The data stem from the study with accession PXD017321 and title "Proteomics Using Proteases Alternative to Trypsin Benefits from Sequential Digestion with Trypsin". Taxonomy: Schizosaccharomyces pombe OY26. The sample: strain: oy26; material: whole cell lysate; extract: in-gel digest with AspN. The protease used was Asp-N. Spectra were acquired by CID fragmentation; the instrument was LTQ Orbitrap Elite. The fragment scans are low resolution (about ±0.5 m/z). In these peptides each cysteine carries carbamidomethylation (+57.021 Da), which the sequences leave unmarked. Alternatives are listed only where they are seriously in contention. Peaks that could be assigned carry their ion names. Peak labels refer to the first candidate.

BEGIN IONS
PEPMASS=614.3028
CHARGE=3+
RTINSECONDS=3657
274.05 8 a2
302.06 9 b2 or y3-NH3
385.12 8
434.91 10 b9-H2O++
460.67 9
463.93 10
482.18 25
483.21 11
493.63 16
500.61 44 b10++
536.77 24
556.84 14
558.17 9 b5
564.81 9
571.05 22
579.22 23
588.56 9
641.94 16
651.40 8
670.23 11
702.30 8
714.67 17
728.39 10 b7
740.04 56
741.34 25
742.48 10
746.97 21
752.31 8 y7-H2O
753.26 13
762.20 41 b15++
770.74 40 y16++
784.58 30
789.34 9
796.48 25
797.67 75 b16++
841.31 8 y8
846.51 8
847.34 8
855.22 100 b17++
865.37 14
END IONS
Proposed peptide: DWGKAVASANARPPTADN, very likely
Mass error: +0.1 ppm
Matched intensity: 44%
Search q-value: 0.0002
Protein match: Probable pyruvate decarboxylase Pdc101 (pdc101, Q92345)
Position in protein: 552-569
Order not fixed by the main ion series: D1-W2, G3-A5, V6-A7, S8-N10, A11-T15